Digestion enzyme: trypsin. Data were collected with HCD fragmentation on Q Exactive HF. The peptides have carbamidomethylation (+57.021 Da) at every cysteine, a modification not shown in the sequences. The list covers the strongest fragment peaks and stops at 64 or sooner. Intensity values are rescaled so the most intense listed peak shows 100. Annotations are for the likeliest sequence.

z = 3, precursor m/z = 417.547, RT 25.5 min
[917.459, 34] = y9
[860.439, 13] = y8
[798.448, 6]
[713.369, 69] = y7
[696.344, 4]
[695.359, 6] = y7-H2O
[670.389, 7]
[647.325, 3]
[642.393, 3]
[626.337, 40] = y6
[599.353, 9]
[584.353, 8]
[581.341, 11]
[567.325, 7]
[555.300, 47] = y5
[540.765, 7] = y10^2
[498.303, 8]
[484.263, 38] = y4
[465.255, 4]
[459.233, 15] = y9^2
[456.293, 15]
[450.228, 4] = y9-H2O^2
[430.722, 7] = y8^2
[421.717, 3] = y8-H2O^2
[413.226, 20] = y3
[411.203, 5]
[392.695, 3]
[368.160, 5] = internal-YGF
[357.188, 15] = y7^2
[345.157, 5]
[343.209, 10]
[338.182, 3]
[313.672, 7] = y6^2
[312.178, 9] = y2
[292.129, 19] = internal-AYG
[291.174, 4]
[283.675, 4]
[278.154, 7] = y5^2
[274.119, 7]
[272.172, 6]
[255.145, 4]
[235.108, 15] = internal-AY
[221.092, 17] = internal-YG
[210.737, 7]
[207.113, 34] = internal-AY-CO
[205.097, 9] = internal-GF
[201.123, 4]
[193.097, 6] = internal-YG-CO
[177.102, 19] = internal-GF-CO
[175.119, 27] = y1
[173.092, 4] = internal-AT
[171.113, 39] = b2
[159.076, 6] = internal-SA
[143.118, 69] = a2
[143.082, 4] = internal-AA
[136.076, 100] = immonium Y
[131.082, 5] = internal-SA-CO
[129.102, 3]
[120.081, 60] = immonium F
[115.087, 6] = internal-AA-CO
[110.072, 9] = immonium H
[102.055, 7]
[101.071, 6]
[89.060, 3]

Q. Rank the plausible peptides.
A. VAYGFSAAATHR (confidence 99%)

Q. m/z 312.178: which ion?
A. m/z 312.178 is due to y2, that is, the last 2 residues (HR), charge 1+.

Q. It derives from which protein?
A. Class I SAM-dependent methyltransferase (H16_A2803, Q0K7Y9), residues 88 to 99.